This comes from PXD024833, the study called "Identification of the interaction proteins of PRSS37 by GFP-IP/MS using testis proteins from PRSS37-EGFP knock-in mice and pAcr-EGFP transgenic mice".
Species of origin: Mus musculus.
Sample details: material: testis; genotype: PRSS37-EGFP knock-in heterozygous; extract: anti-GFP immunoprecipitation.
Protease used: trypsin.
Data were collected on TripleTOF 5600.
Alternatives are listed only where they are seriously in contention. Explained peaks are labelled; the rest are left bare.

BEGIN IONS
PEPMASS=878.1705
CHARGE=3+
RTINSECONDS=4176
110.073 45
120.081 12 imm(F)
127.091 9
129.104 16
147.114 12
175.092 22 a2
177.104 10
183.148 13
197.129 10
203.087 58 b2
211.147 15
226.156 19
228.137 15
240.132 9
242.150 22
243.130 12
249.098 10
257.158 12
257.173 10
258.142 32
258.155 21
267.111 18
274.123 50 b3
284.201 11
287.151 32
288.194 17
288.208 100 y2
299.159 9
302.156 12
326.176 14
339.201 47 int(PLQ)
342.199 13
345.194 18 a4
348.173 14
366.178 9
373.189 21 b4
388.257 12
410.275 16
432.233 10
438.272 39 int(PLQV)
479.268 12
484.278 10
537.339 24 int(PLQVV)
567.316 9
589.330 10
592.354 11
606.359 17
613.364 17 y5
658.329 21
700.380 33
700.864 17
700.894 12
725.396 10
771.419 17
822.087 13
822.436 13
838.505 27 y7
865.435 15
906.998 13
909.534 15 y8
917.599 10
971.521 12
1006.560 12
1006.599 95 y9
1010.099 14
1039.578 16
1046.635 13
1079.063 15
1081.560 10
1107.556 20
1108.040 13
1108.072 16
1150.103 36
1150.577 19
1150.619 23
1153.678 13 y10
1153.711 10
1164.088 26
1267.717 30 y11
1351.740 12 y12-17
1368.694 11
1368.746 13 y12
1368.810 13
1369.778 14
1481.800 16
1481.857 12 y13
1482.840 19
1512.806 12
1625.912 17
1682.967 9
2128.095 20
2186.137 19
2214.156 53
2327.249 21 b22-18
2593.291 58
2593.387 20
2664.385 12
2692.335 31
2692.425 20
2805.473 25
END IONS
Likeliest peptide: AMAVLEPLQVVITNFPAPKPLDIR (prob. 99%)
Molecular formula: C122H202N30O32S; Calculated monoisotopic mass: 2631.4822 Da; Explained intensity: 32%; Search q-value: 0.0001; From protein: Glutamine--tRNA ligase (Qars1, Q8BML9); Location: 568-591; Observed mass: 2631.490 Da